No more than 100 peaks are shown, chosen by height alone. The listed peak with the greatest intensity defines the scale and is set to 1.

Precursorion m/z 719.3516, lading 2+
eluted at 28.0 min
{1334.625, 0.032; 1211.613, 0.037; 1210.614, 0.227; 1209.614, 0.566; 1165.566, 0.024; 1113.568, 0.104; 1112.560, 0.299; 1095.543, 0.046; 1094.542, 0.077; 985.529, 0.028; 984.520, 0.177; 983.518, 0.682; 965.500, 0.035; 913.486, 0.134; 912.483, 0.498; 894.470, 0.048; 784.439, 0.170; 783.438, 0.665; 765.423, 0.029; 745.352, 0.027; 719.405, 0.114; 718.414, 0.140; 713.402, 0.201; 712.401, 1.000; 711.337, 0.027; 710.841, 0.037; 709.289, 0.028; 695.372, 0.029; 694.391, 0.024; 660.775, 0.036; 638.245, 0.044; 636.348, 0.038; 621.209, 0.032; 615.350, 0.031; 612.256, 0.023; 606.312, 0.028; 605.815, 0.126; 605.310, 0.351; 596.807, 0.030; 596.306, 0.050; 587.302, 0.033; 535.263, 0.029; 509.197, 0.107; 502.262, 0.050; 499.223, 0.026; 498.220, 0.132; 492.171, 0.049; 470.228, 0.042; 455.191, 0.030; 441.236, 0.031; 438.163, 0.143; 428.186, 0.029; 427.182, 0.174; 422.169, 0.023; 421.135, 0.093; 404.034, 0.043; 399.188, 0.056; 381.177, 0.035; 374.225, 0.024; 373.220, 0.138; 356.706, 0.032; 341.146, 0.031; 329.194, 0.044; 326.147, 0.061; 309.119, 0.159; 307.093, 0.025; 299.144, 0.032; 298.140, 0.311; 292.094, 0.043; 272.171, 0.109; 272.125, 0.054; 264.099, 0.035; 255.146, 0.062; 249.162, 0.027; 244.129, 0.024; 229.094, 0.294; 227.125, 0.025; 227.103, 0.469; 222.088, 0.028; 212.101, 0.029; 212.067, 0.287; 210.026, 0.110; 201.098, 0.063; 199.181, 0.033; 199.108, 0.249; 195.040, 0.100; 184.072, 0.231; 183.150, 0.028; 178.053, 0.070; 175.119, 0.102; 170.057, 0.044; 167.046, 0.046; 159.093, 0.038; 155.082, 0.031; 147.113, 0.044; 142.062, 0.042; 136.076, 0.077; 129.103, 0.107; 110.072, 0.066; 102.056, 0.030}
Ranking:
  NNPEAEAPLETPR | 0.99
Modified residues: none
Monoisotopic mass: 1436.6896 Da
Mass error: -0.6 ppm
Explained intensity: 80%
Bond coverage: 11 of 12
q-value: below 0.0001
Precursor neutral mass: 1436.689 Da
Annotation: 102.056 E immonium | 175.119 y1 | 199.108 int(TP) | 201.098 a2 | 212.067 b2-NH3 | 227.103 int(PE) | 229.094 b2 | 255.146 y2-NH3 | 272.125 int(AEA) | 272.171 y2 | 298.140 int(PEA) | 299.144 int(PEA) isotope | 309.119 b3-NH3 | 326.147 b3 | 341.146 int(NPE) | 356.706 y6++ | 373.220 y3 | 374.225 y3 isotope | 427.182 int(PEAE) | 428.186 int(PEAE) isotope | 438.163 b4-NH3 | 441.236 int(PLET) | 455.191 b4 | 498.220 int(PEAEA) | 499.223 int(PEAEA) isotope | 502.262 y4 | 509.197 b5-NH3 | 596.306 y11-H2O++ | 596.807 y11-H2O++ isotope | 605.310 y11++ | 605.815 y11++ isotope | 606.312 y11++ 2nd isotope | 615.350 y5 | 638.245 b6-NH3 | 694.391 y6-H2O | 695.372 y6-NH3 | 710.841 p-NH3++ | 711.337 p-NH3++ isotope | 712.401 y6 | 713.402 y6 isotope | 765.423 y7-H2O | 783.438 y7 | 784.439 y7 isotope | 894.470 y8-H2O | 912.483 y8 | 913.486 y8 isotope | 965.500 y9-H2O | 983.518 y9 | 984.520 y9 isotope | 985.529 y9 2nd isotope | 1094.542 y10-H2O | 1095.543 y10-H2O isotope | 1112.560 y10 | 1113.568 y10 isotope | 1209.614 y11 | 1210.614 y11 isotope | 1211.613 y11 2nd isotope

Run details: Sample origin: Fusarium graminearum. Stress granule-enriched fraction separated by SDS-PAGE; bands excised and trypsin digested; EASY-nLC-1000 with PepMap C18, 90 min gradient; Q Exactive, positive mode, data-dependent top-10 HCD. The sample: extract: stress granule-enriched fraction. Protein digestion was performed with trypsin. Measured on Q Exactive.